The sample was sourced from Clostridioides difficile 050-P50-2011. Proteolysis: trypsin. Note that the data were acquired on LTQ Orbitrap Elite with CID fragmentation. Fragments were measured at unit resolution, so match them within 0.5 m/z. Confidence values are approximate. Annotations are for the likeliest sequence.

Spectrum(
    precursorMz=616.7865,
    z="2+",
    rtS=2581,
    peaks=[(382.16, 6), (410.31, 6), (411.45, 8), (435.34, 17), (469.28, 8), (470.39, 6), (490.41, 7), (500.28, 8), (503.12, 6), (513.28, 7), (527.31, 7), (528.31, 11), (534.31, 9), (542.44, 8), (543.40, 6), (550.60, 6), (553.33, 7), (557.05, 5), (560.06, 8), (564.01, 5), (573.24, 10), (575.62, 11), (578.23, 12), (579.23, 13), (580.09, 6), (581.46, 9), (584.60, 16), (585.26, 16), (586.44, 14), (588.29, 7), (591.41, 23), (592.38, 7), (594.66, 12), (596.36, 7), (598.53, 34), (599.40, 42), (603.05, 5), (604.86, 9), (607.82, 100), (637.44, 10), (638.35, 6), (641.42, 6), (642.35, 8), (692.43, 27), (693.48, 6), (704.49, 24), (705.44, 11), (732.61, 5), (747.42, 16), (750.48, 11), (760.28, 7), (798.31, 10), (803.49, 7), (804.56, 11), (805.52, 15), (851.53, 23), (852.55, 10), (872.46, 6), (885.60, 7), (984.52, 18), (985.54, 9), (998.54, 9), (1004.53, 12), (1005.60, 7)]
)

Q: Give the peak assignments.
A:
490.41: y4
637.44: y5
750.48: y6
851.53: y7
998.54: y8
382.16: b3
596.36: b5
872.46: b7
578.23: b5-H2O
607.82: parent-H2O++
852.55: y7 M+1

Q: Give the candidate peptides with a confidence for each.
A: M[+15.9949]SFTIM[+15.9949]ESVR
Reliability: 0.99

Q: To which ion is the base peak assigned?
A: m/z 607.82: parent-H2O++, the whole peptide after loss of water.

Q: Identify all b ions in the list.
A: b3, b5 and b7.